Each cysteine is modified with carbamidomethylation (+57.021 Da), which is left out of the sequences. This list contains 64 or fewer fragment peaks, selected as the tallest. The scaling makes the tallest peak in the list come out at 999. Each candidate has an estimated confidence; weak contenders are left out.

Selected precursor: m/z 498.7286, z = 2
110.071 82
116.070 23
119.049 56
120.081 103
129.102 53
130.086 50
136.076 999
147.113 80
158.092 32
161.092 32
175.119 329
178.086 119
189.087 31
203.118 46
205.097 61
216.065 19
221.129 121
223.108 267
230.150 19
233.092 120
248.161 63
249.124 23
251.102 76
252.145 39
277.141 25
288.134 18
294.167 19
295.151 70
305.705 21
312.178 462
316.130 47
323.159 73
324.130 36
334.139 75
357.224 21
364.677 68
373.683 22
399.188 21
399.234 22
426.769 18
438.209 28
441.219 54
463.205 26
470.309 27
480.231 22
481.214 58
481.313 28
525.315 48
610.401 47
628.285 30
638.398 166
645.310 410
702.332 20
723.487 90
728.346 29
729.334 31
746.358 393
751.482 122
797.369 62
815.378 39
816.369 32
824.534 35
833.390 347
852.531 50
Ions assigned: y1+ (175.12), y2+ (312.18), y3+ (441.22), y5+ (645.31), y5++ (323.16), y6+ (746.36), y6++ (373.68), y7+ (833.39), b2+ (251.10), y1-NH3+ (158.09), y2-H2O+ (294.17), y2-NH3+ (295.15), y4-H2O+ (480.23), y5-NH3+ (628.29), y6-H2O+ (728.35), y6-NH3+ (729.33), y6-H2O++ (364.68), y7-H2O+ (815.38), y7-NH3+ (816.37), b2-H2O+ (233.09), b3-H2O+ (334.14), a2+ (223.11), internal ST-CO (161.09), internal ST (189.09), internal FG (205.10), internal TF-CO (221.13), internal TF (249.12), internal GEH (324.13), immonium H (110.07), immonium F (120.08), immonium Y (136.08)
Interpretation: YSTFGEHR
Confidence in the match: high, 99%
Mods: none
Precursor error: -3.5 ppm
Bonds covered: 6 of 7
Species: Bos taurus
Measured neutral mass: 995.443 Da
Cleavage: one end was not made by the enzyme

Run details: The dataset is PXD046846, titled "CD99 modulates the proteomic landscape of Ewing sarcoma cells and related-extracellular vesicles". The sample under study is from Homo sapiens. The sample: strain: TC-71; material: extracellular vesicles from cell culture medium; health: Ewing sarcoma; medium: IMDM with 10% vesicle-depleted fetal bovine serum; time: 24 h conditioning; extract: RIPA lysate, tryptic digest. enzyme=trypsin. Analysis was carried out on Q Exactive.